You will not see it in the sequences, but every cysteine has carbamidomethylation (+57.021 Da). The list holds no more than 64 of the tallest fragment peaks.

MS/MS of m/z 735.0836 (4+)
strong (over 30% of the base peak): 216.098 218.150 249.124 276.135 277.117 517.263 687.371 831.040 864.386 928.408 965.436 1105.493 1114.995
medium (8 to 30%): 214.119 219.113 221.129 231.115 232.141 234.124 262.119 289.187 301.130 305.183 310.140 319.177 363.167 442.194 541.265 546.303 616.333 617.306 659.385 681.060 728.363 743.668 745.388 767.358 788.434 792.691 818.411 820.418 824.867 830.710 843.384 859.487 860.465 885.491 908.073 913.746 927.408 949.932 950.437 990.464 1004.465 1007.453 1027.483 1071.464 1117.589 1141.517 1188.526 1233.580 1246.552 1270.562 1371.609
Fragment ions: {"218.150": "y2", "289.187": "y3", "728.363": "y6", "843.384": "y7", "990.464": "y8", "1105.493": "y9", "1233.580": "y10", "767.358": "y12++", "824.867": "y13++", "949.932": "y15++", "1007.453": "y16++", "1071.464": "y17++", "1114.995": "y18++", "743.668": "y18+++", "1188.526": "y19++", "792.691": "y19+++", "830.710": "y20+++", "864.386": "y21+++", "965.436": "b17-H2O++", "276.135": "internal-GAF", "363.167": "internal-FTN", "831.040": "y20+++ isotope", "950.437": "y15++ isotope"}
Best match: AGAFTNFSQDHLDYHKDFDEYFAAK (firm, 99%)
Mods: none
Elemental formula: C135H181N33O42
Mass error: +0.4 ppm
Share of listed intensity explained: 39%
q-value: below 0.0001
Protein: UDP-N-acetylmuramoyl-L-alanyl-D-glutamate--2,6-diaminopimelate ligase (murE, A1AZK4)
Position in protein: 194-218
Observed mass: 2936.305 Da

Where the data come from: Taxonomy: Paracoccus denitrificans PD1222. Sample conditions: strain: PD1222; material: cells; time: mid-exponential phase; extract: SDS lysate, tryptic peptides (SP3). Cleavage enzyme: trypsin. Instrument for these spectra: Q Exactive.